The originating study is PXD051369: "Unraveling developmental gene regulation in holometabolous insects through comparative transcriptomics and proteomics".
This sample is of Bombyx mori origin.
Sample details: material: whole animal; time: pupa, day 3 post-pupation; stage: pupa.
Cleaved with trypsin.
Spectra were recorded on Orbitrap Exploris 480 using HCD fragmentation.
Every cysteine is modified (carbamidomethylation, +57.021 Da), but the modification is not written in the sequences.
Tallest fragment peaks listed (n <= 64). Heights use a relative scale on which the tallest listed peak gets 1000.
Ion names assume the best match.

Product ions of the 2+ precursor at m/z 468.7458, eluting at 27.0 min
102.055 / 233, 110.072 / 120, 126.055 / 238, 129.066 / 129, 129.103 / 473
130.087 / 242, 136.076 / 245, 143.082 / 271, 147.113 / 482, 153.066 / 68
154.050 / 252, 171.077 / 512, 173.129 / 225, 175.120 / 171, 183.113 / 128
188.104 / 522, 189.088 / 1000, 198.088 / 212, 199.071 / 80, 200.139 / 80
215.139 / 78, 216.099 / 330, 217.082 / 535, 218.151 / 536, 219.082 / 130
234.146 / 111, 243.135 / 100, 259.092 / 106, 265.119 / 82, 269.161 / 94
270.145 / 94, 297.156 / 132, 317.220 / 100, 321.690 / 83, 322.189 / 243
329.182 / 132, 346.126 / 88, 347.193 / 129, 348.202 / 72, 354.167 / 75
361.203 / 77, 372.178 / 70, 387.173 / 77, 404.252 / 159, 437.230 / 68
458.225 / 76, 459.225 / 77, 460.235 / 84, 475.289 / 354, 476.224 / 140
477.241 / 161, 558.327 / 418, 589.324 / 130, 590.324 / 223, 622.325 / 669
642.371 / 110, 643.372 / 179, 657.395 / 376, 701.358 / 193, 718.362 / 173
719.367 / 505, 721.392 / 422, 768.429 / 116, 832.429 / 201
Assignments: 147.113 y1, 218.151 y2, 317.220 y3, 404.252 y4, 475.289 y5, 622.325 y6, 721.392 y7, 361.203 y7^2, 216.099 b2, 129.103 y1-18, 130.087 y1-17, 200.139 y2-18, 558.327 y6-64, 657.395 y7-64, 198.088 b2-18, 199.071 b2-17, 297.156 b3-18, 188.104 a2, 460.235 precursor-17^2, 329.182 int. ASVA
Candidate: NTVM[Oxidation]ASVAK
Estimated confidence: very high
Mods: oxidation on M4; Calculated monoisotopic mass: 935.4746 Da; Neutral mass: 935.477 Da; Order taken from the database: N1-T2